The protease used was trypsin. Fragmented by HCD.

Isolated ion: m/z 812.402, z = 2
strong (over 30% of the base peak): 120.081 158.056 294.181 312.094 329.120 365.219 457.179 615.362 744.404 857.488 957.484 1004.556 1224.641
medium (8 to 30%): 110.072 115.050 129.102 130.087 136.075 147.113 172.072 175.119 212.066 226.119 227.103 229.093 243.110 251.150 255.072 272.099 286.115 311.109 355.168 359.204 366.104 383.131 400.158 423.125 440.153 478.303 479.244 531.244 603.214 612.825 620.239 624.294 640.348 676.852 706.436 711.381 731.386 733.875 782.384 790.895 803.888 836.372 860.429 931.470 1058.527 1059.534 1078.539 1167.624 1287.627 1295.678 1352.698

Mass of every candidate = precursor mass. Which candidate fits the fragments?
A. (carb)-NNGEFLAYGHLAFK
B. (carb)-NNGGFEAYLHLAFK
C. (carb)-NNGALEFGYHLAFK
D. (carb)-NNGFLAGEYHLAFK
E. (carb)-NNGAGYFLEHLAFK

Answer: E ((carb)-NNGAGYFLEHLAFK).

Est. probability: 0.99
Assignments:
imm H 110.072
imm F 120.081
y1-H2O 129.102
y1-NH3 130.087
imm Y 136.075
y1 147.113
b1 158.056
internal NG 172.072
internal NGA 243.110
internal HL 251.150
b2-NH3 255.072
b2 272.099
y2 294.181
b3-H2O 311.109
b3-NH3 312.094
b3 329.120
y3 365.219
b4-NH3 383.131
b4 400.158
b5-NH3 440.153
b5 457.179
y4 478.303
b6-NH3 603.214
y10++ 612.825
y5 615.362
b6 620.239
y12++ 676.852
y13++ 733.875
y6 744.404
precursor-NH3++ 803.888
y7 857.488
y8 1004.556
y9 1167.624
y10 1224.641
y11 1295.678
y12 1352.698